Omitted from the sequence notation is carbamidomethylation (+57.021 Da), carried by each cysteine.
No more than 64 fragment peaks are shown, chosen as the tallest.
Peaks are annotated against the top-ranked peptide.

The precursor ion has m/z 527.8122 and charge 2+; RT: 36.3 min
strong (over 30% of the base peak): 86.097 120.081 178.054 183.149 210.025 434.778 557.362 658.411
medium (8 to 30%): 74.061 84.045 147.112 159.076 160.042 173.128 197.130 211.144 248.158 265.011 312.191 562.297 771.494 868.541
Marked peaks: y1+ +K (147.112) | y2+ +T (248.158) | y5+ +PVL (557.362) | y6+ +T (658.411) | y7+ +I (771.494) | y8+ +P (868.541) | y8++ (434.778) | a2+ (159.076) | int PI-CO (183.149) | int PV (197.130) | int PI (211.144) | int PIT (312.191) | imm(T) (74.061) | imm(L/I) (86.097)
Candidate: ADPITPVLTK
ID confidence: 99%
Modifications: none; Formula: C48H83N11O15; Backbone bonds with an ion: 6 of 9; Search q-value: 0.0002; Protein match: NADH-quinone oxidoreductase subunit F (RAM_02690, A0A9R0U601); Residues whose order the peaks leave open: A1-D2, P6-L8

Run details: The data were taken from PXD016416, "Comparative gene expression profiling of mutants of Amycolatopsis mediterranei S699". Species of origin: Amycolatopsis mediterranei S699. Sample conditions: material: cells. For digestion, trypsin was used. MS instrument: Q Exactive.